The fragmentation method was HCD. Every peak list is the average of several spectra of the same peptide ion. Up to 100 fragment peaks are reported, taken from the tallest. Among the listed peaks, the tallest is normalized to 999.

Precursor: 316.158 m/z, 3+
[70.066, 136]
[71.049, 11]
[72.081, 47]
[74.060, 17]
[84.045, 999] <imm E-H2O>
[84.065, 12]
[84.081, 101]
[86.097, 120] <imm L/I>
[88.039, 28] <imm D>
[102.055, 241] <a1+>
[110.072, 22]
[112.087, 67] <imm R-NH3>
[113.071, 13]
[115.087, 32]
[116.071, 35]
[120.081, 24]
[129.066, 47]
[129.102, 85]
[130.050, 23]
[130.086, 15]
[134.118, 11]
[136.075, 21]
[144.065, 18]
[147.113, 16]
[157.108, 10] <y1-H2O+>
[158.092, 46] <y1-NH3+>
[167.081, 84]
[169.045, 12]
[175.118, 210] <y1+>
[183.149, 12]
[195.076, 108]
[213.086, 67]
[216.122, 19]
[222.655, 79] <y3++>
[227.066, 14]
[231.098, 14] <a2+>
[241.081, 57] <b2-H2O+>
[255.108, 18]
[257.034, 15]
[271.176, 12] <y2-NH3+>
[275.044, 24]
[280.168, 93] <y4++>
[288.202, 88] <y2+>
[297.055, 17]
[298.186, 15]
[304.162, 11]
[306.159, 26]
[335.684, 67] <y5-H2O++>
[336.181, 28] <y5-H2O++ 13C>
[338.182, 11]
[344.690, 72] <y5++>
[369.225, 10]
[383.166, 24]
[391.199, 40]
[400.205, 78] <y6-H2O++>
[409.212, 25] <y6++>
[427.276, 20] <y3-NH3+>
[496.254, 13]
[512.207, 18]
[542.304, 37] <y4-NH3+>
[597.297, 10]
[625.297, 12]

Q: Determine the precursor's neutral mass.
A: Applying (m/z − 1.00728) × 3 yields 945.452 Da.

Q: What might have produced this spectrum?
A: {"EEEDRLR": "high"}

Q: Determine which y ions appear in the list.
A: y1, y2, y3, y4, y5 and y6.

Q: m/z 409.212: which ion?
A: At m/z 409.212: y6++, corresponding to the last 6 residues (EEDRLR), charge 2+.